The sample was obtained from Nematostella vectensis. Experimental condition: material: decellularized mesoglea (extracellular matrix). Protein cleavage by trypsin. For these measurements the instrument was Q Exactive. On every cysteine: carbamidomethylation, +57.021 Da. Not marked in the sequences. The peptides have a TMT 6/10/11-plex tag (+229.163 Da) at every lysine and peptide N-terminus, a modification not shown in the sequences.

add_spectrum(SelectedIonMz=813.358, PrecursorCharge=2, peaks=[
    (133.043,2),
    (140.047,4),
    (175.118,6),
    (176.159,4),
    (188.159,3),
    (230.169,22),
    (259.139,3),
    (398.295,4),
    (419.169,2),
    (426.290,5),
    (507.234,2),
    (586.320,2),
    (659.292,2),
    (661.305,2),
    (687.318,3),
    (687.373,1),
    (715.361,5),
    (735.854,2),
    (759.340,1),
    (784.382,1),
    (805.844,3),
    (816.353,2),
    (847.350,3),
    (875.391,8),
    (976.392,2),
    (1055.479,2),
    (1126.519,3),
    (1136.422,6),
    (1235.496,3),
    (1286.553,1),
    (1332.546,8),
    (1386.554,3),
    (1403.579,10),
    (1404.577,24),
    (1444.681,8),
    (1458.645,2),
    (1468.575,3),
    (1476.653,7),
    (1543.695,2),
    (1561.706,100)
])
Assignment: PVCECPM[+15.9949]ACTR
How sure: 80%
Runners-up: PVCECP[+15.9949]MACTR (prob. 20%)
Protein match: Kazal-like domain-containing protein (NEMVEDRAFT_v1g9249, A7TB37) | Organism: Nematostella vectensis
Interpreted peaks under the best match: 133.043 = immonium C(cam); 175.118 = y1; 230.169 = whole tag; 259.139 = y2-NH3; 398.295 = a2; 419.169 = y3-NH3; 426.290 = b2; 507.234 = y4; 586.320 = b3; 687.318 = y6-CH4SO; 715.361 = b4; 847.350 = y7-CH4SO; 875.391 = b5; 976.392 = y8-CH4SO; 1055.479 = b7-CH4SO; 1126.519 = b8-CH4SO; 1136.422 = y9-CH4SO; 1235.496 = y10-CH4SO; 1286.553 = b9-CH4SO; 1332.546 = b9-H2O